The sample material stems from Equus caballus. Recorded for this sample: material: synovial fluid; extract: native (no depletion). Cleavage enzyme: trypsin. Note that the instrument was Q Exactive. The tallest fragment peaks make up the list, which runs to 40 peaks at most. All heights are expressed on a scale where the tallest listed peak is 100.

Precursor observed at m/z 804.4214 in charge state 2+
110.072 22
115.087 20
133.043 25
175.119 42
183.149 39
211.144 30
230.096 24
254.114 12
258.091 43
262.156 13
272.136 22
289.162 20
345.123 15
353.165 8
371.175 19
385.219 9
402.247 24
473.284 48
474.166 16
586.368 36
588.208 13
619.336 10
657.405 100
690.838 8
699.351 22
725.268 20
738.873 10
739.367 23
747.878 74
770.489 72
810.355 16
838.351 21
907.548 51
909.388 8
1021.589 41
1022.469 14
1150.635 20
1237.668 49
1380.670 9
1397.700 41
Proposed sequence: LPC(+57.02)SENHLALALNR
Confidence: near certain, 99%
Error: +2.0 ppm | Matched intensity: 95% | Cleavages seen: 13 of 13 | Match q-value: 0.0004 | Protein match: Albumin (ALB, P35747) | Residues: 469-482 | Order not fixed by the main ion series: none
Ions assigned: 175.119 (y1); 289.162 (y2); 402.247 (y3); 473.284 (y4); 586.368 (y5); 657.405 (y6); 770.489 (y7); 907.548 (y8); 1021.589 (y9); 1150.635 (y10); 1237.668 (y11); 619.336 (y11^2); 1397.700 (y12); 699.351 (y12^2); 747.878 (y13^2); 211.144 (b2); 371.175 (b3); 838.351 (b7); 1022.469 (b9); 272.136 (y2-NH3); 385.219 (y3-NH3); 1380.670 (y12-NH3); 690.838 (y12-NH3^2); 738.873 (y13-H2O^2); 739.367 (y13-NH3^2); 353.165 (b3-H2O); 183.149 (a2); 810.355 (a7); 230.096 (int PC(+57.02)-CO); 258.091 (int PC(+57.02)); 345.123 (int PC(+57.02)S); 474.166 (int PC(+57.02)SE); 588.208 (int PC(+57.02)SEN); 725.268 (int PC(+57.02)SENH); 110.072 (imm(H)); 133.043 (imm(C(cam)))